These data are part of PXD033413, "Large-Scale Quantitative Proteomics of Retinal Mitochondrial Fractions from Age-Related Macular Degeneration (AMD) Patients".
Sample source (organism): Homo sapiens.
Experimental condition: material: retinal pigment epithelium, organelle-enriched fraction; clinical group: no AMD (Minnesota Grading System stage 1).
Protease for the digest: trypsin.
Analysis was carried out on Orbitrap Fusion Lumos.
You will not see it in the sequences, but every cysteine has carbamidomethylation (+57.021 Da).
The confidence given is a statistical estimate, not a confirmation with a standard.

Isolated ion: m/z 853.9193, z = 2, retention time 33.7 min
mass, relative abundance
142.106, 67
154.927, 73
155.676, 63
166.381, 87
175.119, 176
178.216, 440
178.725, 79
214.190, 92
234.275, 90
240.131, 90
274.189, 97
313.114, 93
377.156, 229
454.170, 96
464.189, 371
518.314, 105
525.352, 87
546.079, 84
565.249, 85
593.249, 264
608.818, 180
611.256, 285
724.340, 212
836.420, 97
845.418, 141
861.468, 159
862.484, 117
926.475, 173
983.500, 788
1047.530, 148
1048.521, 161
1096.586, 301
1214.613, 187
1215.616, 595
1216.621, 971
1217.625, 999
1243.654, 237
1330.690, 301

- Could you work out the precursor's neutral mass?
  With 1.00728 as the proton mass, (m/z − 1.00728) × 2 = 1705.824 Da.

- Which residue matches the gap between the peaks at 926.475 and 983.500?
  It works out to 57.025, which fits glycine (G) (residue mass 57.021).

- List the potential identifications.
  (-17.03)-QQHSFIGSTNNHVVR (0.99)

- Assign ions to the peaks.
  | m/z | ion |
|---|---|
| 175.119 | y1 |
| 274.189 | y2 |
| 377.156 | b3 |
| 464.189 | b4 |
| 593.249 | b5-H2O |
| 611.256 | b5 |
| 724.340 | b6 |
| 926.475 | y8 |
| 983.500 | y9 |
| 1096.586 | y10 |
| 1243.654 | y11 |
| 1330.690 | y12 |

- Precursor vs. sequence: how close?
  Error in ppm: -2.6 (calculated m/z 853.9215).

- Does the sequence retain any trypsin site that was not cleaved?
  There are none.

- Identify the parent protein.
  Plakophilin-4 (PKP4, Q99569), residues 176 to 190.

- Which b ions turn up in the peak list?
  b3, b4, b5 and b6.